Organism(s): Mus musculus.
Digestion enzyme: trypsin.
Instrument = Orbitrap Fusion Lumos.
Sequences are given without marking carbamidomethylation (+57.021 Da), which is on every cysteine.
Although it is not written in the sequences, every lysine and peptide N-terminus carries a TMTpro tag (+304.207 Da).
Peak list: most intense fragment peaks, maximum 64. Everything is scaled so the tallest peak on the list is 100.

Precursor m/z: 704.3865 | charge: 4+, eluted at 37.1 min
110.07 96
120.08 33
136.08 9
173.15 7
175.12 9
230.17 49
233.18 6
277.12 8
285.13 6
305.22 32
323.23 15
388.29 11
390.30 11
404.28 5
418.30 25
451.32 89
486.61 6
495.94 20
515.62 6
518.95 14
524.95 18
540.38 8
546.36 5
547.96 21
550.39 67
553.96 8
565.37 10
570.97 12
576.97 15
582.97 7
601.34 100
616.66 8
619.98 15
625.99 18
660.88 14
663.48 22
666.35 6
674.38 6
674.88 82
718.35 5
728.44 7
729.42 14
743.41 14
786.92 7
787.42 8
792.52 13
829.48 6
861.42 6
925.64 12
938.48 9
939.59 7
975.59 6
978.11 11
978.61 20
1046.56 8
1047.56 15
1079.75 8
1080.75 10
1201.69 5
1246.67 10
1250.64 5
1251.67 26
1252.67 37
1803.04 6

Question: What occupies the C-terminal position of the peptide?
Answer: The residue is lysine (K).

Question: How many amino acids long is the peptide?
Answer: It has 16 residues.

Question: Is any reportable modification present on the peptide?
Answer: No modification to report.

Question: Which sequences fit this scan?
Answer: KEGYDFHSSSEFEIVK (confident, 99%)

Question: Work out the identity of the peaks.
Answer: {"y1 +K": 451.32, "y2 +V": 550.39, "y3 +I": 663.48, "y4 +E": 792.52, "y5 +F": 939.59, "y12 3+": 576.97, "b5": 1201.69, "b5 2+": 601.34, "b6 2+ +F": 674.88, "b7 2+ +H": 743.41, "b7 3+": 495.94, "b8 2+ +S": 786.92, "b8 3+": 524.95, "b9 3+ +S": 553.96, "b10 3+ +S": 582.97, "b11 2+ +E": 938.48, "b11 3+": 625.99, "internal-EF": 277.12, "internal-FH": 285.13, "H immonium": 110.07, "F immonium": 120.08, "Y immonium": 136.08, "cleaved tag": 305.22, "b8 2+ isotope": 787.42}

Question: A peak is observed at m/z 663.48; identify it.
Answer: Peak m/z 663.48 -> y3: the last 3 residues (IVK), charge 1+.

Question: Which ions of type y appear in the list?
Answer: y1, y2, y3, y4, y5 and y12.

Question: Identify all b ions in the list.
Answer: b5, b6, b7, b8, b9, b10 and b11.

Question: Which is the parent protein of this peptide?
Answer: Alpha-centractin (Actr1a, P61164), residues 200 to 215.